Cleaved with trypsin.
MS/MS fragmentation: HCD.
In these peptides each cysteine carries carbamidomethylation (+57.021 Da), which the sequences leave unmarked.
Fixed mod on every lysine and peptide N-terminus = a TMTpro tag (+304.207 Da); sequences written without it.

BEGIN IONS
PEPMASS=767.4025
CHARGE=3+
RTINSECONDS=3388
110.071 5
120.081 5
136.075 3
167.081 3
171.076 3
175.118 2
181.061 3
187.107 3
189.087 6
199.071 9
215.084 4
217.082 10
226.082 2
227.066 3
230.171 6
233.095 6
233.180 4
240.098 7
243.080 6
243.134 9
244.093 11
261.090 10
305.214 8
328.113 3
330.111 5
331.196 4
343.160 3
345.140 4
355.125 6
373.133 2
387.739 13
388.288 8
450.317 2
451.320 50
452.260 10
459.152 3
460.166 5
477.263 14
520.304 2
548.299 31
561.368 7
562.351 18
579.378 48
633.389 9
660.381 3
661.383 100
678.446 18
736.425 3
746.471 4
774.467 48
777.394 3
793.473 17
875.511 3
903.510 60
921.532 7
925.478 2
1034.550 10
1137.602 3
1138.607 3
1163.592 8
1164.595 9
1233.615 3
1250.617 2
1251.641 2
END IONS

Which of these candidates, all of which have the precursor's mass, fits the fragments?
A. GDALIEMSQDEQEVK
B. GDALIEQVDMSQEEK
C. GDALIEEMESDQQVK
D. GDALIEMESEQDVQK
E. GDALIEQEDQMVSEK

Answer: D
Looking at matched b and y ions, we get 7 for A, 6 for B, 10 for C, 14 for D and 6 for E.

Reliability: 99%
Fragment ions:
451.32  y1
579.38  y2
678.45  y3
793.47  y4
921.53  y5
1137.60  y7
477.26  b2
548.30  b3
661.38  b4
774.47  b5
903.51  b6
1034.55  b7
1163.59  b8
1250.62  b9
561.37  y2-H2O
562.35  y2-NH3
452.26  y5-H2O++
520.30  a3
633.39  a4
746.47  a5
875.51  a6
189.09  int ES-CO
199.07  int ES-H2O
217.08  int ES
233.10  int EM-CO
243.08  int EM-H2O
243.13  int IE
244.09  int QD
261.09  int EM
343.16  int QDV
345.14  int SEQ
355.13  int EQD-H2O
373.13  int EQD
460.17  int SEQD
305.21  intact tag
1138.61  y7 M+1
1164.60  b8 M+1